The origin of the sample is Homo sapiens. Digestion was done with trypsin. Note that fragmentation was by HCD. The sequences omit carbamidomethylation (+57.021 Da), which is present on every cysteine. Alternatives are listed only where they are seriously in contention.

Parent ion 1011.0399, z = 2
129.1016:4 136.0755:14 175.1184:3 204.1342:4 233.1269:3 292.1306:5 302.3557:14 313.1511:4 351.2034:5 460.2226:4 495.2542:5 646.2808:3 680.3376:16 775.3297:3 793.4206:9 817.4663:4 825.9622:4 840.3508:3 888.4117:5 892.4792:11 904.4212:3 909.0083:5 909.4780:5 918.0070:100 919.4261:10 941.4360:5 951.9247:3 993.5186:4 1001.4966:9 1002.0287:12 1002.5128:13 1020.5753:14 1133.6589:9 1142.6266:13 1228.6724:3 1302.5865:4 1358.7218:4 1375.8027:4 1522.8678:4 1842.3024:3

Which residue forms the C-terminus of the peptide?
K, lysine.

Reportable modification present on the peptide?
No reportable modification.

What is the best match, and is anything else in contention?
ADPSQFELLKVLGQGSFGK
Confidence: 99%

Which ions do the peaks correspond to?
y17^2 918.0070; y7 680.3376; y10 1020.5753; parent-17^2 1002.5128; parent-18^2 1002.0287; y9 892.4792; b9 1001.4966; y11 1133.6589; y8 793.4206; b17^2 909.4780; b8 888.4117; y5 495.2542; y3 351.2034; y17-18^2 909.0083; int(GSF) 292.1306; y13 1375.8027; y1-18 129.1016; y15^2 825.9622; y15-17^2 817.4663; int(PSQF) 460.2226; y14 1522.8678; int(PSQ) 313.1511; y2 204.1342; b11 1228.6724; b6 646.2808; b7 775.3297

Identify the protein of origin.
Ribosomal protein S6 kinase alpha-3 (RPS6KA3, P51812), residues 63 to 81.